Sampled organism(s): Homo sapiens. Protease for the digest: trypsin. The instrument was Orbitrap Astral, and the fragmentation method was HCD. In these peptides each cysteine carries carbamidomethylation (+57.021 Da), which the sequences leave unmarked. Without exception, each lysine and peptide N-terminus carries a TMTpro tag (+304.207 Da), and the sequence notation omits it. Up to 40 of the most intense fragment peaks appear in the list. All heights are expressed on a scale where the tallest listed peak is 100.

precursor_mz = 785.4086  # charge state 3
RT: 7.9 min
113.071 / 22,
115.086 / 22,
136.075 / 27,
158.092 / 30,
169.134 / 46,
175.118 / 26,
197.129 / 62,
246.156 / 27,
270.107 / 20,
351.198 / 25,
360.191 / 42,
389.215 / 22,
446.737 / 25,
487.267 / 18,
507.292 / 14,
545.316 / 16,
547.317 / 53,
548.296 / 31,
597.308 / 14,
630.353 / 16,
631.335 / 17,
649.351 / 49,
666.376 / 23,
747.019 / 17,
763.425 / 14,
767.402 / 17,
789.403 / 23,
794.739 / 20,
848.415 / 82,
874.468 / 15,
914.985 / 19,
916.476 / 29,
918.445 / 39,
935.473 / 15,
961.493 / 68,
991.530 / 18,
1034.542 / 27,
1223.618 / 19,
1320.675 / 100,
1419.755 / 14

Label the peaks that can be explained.
175.118 → y1
246.156 → y2
547.317 → y5
848.415 → y8
961.493 → y9
1223.618 → y11
1320.675 → y12
1419.755 → y13
548.296 → b3
649.351 → b4
935.473 → b6
1034.542 → b7
158.092 → y1-NH3
631.335 → b4-H2O
789.403 → b5-NH3
918.445 → b6-NH3
169.134 → int(VP-CO)
197.129 → int(VP)
360.191 → int(PVY)
136.075 → Imm-Y

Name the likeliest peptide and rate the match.
AGDTR(cit)EVPVYIGEDSTIAR
Match probability: 0.90